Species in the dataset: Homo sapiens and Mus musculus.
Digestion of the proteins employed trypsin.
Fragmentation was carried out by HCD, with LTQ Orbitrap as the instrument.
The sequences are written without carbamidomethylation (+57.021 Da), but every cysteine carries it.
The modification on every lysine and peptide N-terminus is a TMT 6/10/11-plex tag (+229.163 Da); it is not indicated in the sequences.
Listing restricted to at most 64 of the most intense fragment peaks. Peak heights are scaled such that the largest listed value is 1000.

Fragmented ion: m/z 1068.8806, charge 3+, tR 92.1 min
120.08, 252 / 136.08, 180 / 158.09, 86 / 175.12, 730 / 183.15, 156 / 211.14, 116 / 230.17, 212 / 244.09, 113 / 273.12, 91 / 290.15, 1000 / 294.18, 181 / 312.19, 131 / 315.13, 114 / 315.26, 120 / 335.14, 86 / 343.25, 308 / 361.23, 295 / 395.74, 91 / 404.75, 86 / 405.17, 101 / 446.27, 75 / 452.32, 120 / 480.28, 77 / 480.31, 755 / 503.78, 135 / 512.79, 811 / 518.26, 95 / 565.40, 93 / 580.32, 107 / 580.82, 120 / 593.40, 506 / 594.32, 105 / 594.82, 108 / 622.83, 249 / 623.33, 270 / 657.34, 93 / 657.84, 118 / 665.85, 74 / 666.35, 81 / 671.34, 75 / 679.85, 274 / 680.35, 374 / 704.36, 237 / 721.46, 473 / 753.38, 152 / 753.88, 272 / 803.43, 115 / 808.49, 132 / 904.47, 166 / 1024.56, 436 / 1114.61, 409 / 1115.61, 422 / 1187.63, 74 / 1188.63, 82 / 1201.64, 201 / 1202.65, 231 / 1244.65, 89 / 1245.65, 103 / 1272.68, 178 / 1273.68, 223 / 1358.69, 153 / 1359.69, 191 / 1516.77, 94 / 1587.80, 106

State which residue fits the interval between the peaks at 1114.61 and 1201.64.
They sit 87.03 apart, and that matches serine (S) (residue mass 87.03).

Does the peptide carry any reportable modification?
Negative.

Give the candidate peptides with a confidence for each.
LHLQSTDYGNFLANEASPLTVSVIDDR
Probability correct: 99%

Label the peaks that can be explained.
175.12	y1
290.15	y2
405.17	y3
518.26	y4
704.36	y6
803.43	y7
904.47	y8
1114.61	y10
1201.64	y11
1272.68	y12
343.25	b1
480.31	b2
593.40	b3
721.46	b4
361.23	b4 2+
808.49	b5
404.75	b5 2+
1024.56	b7
512.79	b7 2+
1187.63	b8
594.32	b8 2+
1244.65	b9
622.83	b9 2+
1358.69	b10
679.85	b10 2+
753.38	b11 2+
158.09	y1-NH3
273.12	y2-NH3
395.74	b5-H2O 2+
446.27	b6-H2O 2+
503.78	b7-H2O 2+
671.34	b10-NH3 2+
315.26	a1
452.32	a2
565.40	a3
183.15	int PL-CO
211.14	int PL
244.09	int NE
294.18	int PLT-H2O
312.19	int PLT
315.13	int ANE
335.14	int YGN
120.08	Imm-F
136.08	Imm-Y
230.17	intact tag
594.82	b8 2+ M+1
623.33	b9 2+ M+1
680.35	b10 2+ M+1
753.88	b11 2+ M+1
1115.61	y10 M+1
1188.63	b8 M+1
1202.65	y11 M+1
1245.65	b9 M+1
1273.68	y12 M+1
1359.69	b10 M+1

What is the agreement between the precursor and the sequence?
The computed m/z is 1068.8840; the error is therefore -3.2 ppm.

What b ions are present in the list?
b1, b2, b3, b4, b5, b7, b8, b9, b10 and b11.

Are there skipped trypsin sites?
It has none.

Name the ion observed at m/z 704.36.
Identity of m/z 704.36: y6 - the last 6 residues (SVIDDR), charge 1+.